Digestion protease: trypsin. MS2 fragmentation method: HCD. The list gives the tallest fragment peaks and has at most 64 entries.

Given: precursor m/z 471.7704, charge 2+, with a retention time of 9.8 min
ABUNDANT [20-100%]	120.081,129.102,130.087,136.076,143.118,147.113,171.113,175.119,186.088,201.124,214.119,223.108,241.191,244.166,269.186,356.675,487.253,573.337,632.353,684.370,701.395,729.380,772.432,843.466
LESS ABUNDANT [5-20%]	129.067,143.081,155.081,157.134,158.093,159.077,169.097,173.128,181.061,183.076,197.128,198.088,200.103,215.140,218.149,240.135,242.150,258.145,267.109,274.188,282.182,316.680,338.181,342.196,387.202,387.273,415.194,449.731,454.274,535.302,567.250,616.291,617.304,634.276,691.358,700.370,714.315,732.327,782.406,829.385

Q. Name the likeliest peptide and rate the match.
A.
  VAAQGELVR, secure, 99%

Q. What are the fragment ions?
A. 175.119 is y1+ | 274.188 is y2+ | 387.273 is y3+ | 573.337 is y5+ | 701.395 is y6+ | 772.432 is y7+ | 843.466 is y8+ | 171.113 is b2+ | 242.150 is b3+ | 158.093 is y1-NH3+ | 684.370 is y6-NH3+ | 342.196 is y6-H2O++ | 143.118 is a2+

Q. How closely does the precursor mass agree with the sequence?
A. Calculated m/z 471.7720 implies an error of -3.4 ppm.

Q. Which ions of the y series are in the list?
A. y1, y2, y3, y5, y6, y7 and y8.

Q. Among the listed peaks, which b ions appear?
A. b2 and b3.

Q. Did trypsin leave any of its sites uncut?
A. No, none.